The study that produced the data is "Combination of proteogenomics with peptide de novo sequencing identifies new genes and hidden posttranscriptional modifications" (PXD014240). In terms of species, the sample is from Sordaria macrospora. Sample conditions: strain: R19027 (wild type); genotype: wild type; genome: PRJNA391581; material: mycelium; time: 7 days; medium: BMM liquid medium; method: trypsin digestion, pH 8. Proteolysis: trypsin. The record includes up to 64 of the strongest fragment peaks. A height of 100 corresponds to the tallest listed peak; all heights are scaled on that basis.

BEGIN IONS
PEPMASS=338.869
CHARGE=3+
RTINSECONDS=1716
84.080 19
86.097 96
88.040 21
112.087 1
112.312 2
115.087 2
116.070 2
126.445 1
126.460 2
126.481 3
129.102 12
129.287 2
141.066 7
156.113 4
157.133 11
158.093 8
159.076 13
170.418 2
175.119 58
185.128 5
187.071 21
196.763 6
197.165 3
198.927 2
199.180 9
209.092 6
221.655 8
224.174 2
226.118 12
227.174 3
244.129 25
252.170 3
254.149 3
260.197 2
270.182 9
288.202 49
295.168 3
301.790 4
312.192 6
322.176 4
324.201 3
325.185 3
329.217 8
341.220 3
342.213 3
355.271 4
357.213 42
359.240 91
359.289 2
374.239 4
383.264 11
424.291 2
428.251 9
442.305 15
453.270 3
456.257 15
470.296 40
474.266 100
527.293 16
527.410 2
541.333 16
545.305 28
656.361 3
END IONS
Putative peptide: DKLIADAIR, firm
Share of listed intensity explained: 82%
Protein match: Uncharacterized protein (SMACR_00823, A0A8S9A2A6)
Organism: Sordaria macrospora
Measured neutral mass: 1013.585 Da
Marked peaks:
84.080 → immonium K-NH3
86.097 → immonium L/I
88.040 → a1
112.087 → immonium R-NH3
157.133 → int(IA-CO)
158.093 → y1-NH3
159.076 → int(AD-CO)
175.119 → y1
185.128 → int(IA)
187.071 → int(AD)
199.180 → int(LI-CO)
226.118 → b2-H2O
227.174 → int(LI)
244.129 → b2
288.202 → y2
329.217 → a3
342.213 → y3-NH3
355.271 → int(KLI)
357.213 → b3
359.240 → y3
453.270 → b4-NH3
456.257 → y4-H2O
470.296 → b4
474.266 → y4
527.293 → y5-H2O
541.333 → b5
545.305 → y5
656.361 → b6